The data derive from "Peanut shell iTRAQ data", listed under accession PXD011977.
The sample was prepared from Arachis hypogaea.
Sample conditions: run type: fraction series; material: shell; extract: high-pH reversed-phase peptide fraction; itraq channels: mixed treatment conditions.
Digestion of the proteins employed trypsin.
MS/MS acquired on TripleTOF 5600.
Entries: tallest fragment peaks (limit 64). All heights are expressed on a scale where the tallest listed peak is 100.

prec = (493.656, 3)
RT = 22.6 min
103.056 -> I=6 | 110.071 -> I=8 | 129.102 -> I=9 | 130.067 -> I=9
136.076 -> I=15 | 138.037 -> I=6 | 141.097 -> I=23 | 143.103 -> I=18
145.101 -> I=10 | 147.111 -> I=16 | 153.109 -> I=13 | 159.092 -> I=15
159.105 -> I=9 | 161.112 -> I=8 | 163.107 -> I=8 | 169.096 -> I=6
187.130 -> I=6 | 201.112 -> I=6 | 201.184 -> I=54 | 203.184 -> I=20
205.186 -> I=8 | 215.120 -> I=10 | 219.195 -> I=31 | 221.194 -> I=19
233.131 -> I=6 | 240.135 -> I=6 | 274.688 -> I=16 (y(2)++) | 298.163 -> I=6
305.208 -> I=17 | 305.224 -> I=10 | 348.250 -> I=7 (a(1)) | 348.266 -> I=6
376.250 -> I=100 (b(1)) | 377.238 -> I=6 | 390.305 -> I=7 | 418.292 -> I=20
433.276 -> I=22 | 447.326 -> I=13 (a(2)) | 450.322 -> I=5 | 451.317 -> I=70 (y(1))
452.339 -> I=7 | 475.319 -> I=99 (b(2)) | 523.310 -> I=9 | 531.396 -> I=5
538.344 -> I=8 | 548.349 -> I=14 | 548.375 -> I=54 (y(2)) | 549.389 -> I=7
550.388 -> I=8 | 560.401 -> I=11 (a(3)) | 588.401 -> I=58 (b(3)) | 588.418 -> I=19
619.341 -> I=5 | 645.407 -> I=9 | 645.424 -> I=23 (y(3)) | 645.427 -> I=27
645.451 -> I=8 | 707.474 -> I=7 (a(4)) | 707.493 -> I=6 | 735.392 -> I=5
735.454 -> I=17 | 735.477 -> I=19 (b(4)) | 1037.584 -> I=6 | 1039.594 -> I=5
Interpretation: [iTRAQ8plex]-AVLFVPPK[iTRAQ8plex] (0.99)
PTMs: an iTRAQ 8-plex tag on the N-terminus and an iTRAQ 8-plex tag on K8 | Intensity explained: 44% | Bonds covered: 7 of 7 | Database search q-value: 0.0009 | Neutral mass: 1477.946 Da | Order not shown by the fragments: none